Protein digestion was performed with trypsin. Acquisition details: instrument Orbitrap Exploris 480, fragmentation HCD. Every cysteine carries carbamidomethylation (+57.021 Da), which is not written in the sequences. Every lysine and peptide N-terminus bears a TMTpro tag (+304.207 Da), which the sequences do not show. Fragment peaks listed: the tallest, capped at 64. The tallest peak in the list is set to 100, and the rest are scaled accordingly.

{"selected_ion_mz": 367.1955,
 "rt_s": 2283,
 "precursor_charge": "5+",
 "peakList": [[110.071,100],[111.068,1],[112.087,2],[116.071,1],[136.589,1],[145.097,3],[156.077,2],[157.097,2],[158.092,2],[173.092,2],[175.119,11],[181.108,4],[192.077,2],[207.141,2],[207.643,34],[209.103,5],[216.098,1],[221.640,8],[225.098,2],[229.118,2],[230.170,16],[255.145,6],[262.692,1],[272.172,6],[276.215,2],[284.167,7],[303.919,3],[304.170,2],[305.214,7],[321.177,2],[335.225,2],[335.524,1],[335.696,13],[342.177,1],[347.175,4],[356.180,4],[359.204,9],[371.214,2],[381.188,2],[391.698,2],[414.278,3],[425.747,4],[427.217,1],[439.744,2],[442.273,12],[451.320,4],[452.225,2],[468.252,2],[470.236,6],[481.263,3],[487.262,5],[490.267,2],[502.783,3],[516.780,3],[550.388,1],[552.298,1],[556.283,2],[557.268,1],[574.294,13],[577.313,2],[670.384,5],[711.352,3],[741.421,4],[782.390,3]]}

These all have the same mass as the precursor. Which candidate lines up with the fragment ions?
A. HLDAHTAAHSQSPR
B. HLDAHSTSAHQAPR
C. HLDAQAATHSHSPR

A
Matching b and y ions: 19 for A, 10 for B and 10 for C.

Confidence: confident
Annotation: {"110.07": "imm(H)", "335.70": "b_3^2", "574.29": "y_5", "442.27": "b_1", "175.12": "y_1", "359.20": "y_3", "221.64": "b_1^2", "305.21": "tag ion", "272.17": "y_2", "255.15": "y_2-17", "470.24": "y_4-17", "487.26": "y_4", "209.10": "internal AH", "670.38": "b_3", "356.18": "y_6^2", "347.18": "y_6-18^2", "181.11": "internal AH-28", "741.42": "b_4", "414.28": "a_1", "481.26": "b_6-18^2", "145.10": "internal TA-28", "516.78": "b_7-18^2", "782.39": "y_7", "711.35": "y_6", "490.27": "b_6^2", "173.09": "internal TA", "112.09": "imm(R-17)", "371.21": "b_4^2", "158.09": "y_1-17", "229.12": "internal LD", "381.19": "internal AHTA", "439.74": "b_5^2", "391.70": "y_7^2", "556.28": "y_5-18", "225.10": "internal HS", "552.30": "b_8-18^2", "427.22": "y_8^2", "342.18": "y_3-17", "136.59": "y_2^2", "216.10": "internal SQ", "557.27": "y_5-17"}